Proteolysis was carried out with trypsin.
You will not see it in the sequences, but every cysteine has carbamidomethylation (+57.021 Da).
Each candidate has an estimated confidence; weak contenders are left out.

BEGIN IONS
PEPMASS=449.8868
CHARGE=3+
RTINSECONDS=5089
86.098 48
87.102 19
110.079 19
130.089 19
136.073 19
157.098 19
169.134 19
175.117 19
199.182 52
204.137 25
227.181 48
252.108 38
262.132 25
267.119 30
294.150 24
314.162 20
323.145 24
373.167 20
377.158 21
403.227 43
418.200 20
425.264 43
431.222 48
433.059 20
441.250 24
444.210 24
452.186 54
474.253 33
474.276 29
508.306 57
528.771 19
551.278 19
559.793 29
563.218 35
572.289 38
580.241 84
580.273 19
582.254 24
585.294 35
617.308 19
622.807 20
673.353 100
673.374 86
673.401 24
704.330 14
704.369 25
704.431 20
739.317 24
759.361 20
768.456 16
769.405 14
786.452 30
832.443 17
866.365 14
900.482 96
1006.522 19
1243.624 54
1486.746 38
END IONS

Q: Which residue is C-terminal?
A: R = arginine.

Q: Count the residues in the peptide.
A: Residues: 11.

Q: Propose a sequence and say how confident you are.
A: NHAEQPVM[Oxidation]IHR
Match probability: 90%

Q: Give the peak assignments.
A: b5 at 580.24 | b4 at 452.19 | imm L/I at 86.10 | y3 at 425.26 | b2 at 252.11 | y4 at 572.29 | b5-NH3 at 563.22 | b3 at 323.15 | precursor-NH3+++ at 444.21 | y1 at 175.12 | y10++ at 617.31

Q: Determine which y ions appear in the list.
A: y1, y3, y4 and y10.

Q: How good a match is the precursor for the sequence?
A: The m/z should be 449.8911 in theory, so the error is -9.5 ppm.

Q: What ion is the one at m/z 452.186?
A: The peak at m/z 452.186 is assigned to b4, which represents the first 4 residues (NHAE), charge 1+.

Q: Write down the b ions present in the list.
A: b2, b3, b4 and b5.